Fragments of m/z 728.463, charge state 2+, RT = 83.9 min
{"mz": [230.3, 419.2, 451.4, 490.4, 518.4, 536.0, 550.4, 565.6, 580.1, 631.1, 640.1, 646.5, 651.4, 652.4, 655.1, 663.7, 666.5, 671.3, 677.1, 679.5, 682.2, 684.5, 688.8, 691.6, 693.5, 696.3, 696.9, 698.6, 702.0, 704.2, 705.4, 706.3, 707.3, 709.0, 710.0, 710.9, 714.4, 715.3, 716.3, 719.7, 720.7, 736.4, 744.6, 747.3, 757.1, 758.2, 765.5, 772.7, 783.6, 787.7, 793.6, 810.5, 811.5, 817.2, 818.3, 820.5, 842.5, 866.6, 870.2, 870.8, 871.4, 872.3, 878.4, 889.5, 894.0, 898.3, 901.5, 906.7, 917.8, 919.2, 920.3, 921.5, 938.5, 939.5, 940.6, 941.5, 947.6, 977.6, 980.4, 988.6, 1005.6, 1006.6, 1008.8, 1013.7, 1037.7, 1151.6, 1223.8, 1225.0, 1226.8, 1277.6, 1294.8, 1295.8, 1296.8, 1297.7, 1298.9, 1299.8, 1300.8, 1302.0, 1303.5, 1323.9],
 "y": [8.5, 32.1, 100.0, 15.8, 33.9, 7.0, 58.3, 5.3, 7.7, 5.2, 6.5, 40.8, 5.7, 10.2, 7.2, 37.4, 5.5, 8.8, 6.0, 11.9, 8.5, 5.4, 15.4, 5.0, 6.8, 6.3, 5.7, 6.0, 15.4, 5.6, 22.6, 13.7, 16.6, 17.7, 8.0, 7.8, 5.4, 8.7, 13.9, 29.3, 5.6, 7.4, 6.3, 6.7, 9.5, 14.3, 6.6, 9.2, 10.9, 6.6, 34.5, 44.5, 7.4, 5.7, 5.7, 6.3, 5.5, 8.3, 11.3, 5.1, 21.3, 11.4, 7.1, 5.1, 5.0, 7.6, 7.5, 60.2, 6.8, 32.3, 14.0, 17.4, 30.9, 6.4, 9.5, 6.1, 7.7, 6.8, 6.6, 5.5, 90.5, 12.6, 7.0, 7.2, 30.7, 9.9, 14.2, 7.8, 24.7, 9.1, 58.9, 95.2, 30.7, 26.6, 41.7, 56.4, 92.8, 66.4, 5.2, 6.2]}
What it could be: {"(+304.21)-NVQFLVK(+304.21)": "99%"}
Modifications: a TMTpro tag on the N-terminus and a TMTpro tag on K7
Intensity explained: 37%
Cleavages seen: 6 of 6
Protein: Carbamoyl-phosphate synthase [ammonia], mitochondrial (Cps1, Q8C196)
Position in protein: 1241-1247
Measured neutral mass: 1454.911 Da
Stretches of unproven order: none
Assigned peaks: b1 at 419.2; y1 at 451.4; a2 at 490.4; b2 at 518.4; y2 at 550.4; b3 at 646.5; y3 at 663.7; precursor-18^2+ at 719.7; a4 at 765.5; b4 at 793.6; y4 at 810.5; y4 isotope at 811.5; b5-17 at 889.5; b5 at 906.7; y5 at 938.5; y5 isotope at 939.5; b6-17 at 988.6; b6 at 1005.6; b6 isotope at 1006.6; y6 at 1037.7

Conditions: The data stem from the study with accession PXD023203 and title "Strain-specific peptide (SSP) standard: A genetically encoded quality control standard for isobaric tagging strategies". The sample derives from Mus musculus. Sample conditions: material: liver; mixed channels: liver from 8 mouse strains (129S1/SvImJ, A/J, C57BL/6J, CAST/EiJ, NOD/ShiLtJ, NZO/HlLtJ, PWK/PhJ, WSB/EiJ). Digestion of the proteins employed trypsin. Fragmentation was carried out by CID, with Orbitrap Eclipse as the instrument. Low-resolution MS/MS; allow 0.5 m/z on fragment masses.